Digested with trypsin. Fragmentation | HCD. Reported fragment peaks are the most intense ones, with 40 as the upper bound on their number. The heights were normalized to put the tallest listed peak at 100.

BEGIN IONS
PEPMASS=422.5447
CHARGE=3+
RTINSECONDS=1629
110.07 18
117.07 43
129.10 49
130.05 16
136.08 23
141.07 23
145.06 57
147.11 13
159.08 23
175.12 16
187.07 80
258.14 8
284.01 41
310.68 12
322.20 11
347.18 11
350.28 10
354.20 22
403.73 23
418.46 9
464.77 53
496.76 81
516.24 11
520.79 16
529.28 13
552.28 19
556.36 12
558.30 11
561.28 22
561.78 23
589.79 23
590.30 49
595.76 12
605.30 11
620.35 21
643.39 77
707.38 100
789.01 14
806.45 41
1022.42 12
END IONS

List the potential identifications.
- SGEGEVSGLM(+15.99)RK (prob. 99%)

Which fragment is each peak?
y1 (147.11), y5 (620.35), y5^2 (310.68), y6 (707.38), y6^2 (354.20), y7 (806.45), y7^2 (403.73), y9^2 (496.76), y10^2 (561.28), y11^2 (589.79), b2 (145.06), y1-H2O (129.10), y6-CH4SO (643.39), y6-CH4SO^2 (322.20), y9-CH4SO^2 (464.77), y10-CH4SO^2 (529.28), y10-H2O^2 (552.28), a2 (117.07), GE-CO internal (159.08), GE internal (187.07), SGL internal (258.14), y10^2 iso1 (561.78)

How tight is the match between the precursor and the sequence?
Using the theoretical m/z of 422.5433, one obtains an error of +3.3 ppm.